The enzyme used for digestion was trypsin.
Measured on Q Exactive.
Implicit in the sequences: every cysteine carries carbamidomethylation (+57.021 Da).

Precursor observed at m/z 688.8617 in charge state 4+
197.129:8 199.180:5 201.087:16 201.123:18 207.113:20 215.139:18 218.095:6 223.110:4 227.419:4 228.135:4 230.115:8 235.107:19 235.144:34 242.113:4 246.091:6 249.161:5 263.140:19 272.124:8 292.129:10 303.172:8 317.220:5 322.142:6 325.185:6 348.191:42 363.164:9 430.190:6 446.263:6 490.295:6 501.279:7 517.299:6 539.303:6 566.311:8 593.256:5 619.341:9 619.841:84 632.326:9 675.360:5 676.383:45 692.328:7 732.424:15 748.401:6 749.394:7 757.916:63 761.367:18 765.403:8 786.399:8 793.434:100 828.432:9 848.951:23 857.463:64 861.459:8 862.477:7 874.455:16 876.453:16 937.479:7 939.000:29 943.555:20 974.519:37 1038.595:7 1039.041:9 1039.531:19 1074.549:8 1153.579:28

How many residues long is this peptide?
24 amino acid residues.

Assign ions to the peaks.
539.303 → y4
765.403 → y6
619.841 → y10 2+
676.383 → y11 2+
757.916 → y12 2+
793.434 → y13 2+
857.463 → y14 2+
939.000 → y15 2+
974.519 → y16 2+
1039.041 → y17 2+
1074.549 → y18 2+
1153.579 → y20 2+
348.191 → b3
876.453 → b9
749.394 → y12-NH3 2+
848.951 → y14-NH3 2+
201.087 → internal-AE
207.113 → internal-AY-CO
230.115 → internal-SAA
235.107 → internal-AY
235.144 → internal-YV-CO
263.140 → internal-YV
272.124 → internal-AAE
292.129 → internal-YQ
363.164 → internal-AYQ

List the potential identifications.
ALYVSAAEAYQAYLGLFRPEQHVR (prob. 98%)

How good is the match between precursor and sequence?
Computed m/z 688.8606, giving +1.6 ppm error.

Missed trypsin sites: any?
The peptide contains none.